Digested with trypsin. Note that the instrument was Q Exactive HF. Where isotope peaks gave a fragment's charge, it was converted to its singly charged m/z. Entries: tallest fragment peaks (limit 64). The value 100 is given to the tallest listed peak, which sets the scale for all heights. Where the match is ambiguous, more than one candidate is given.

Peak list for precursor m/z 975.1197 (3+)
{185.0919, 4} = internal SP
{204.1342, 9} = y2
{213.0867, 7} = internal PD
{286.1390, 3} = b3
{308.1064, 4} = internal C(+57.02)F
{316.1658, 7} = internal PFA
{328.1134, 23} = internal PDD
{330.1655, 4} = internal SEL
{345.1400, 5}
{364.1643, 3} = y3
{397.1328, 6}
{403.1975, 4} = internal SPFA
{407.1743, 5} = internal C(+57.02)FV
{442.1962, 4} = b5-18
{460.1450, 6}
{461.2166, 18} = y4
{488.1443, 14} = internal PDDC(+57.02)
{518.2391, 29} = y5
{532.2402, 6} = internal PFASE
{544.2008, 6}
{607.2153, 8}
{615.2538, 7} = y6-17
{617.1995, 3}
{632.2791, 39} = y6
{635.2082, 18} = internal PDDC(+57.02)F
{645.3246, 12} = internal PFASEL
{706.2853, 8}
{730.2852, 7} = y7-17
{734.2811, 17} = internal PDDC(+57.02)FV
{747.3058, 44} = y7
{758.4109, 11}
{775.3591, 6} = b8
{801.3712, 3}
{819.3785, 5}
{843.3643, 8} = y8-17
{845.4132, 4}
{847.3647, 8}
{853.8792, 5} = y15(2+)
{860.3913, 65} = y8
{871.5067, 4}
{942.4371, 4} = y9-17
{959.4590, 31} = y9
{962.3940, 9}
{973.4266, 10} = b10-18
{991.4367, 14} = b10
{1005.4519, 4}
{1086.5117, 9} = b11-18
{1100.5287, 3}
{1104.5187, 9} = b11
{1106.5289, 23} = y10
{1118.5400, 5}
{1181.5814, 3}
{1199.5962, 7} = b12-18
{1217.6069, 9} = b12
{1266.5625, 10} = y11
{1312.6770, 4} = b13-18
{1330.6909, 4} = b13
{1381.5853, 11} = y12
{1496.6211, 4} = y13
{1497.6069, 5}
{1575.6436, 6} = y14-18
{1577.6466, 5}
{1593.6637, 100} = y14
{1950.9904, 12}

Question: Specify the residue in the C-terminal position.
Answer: K, that is, lysine.

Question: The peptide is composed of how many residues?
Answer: 27 residues in total.

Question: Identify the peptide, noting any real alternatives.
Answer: VADSSPFASELLIPDDC(+57.02)FVLDNGPC(+57.02)GK
Assignment confidence: high
Next best: n/a

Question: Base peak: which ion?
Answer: m/z 1593.6637 is labelled y14, which refers to the last 14 residues (PDDCFVLDNGPCGK), charge 1+.

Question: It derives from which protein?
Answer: Macrophage-capping protein (Capg, A0A8C2LBR7), residues 267 to 293 (shared; other genes: 1).

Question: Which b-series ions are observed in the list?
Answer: b3, b8, b10, b11, b12 and b13.

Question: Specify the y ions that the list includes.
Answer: y2, y3, y4, y5, y6, y7, y8, y9, y10, y11, y12, y13, y14 and y15.